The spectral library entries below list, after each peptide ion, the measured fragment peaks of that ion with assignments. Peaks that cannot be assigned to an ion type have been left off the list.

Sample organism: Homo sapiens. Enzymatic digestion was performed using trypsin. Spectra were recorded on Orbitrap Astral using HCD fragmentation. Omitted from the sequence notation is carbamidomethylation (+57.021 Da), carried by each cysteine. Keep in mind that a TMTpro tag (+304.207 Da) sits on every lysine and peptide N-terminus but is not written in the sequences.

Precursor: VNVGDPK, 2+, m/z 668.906
"305.21","25" <tag ion>
"376.29","11" <a1>
"404.28","23" <b1>
"451.32","26" <y1>
"518.32","16" <b2>
"548.37","100" <y2>
"589.40","9" <a3>
"617.40","8" <b3>
"645.39","5" <y3-H2O>
"660.39","3" <p-NH3^2+>
"720.42","9" <y4>
"789.44","53" <b5>
P(correct): 95%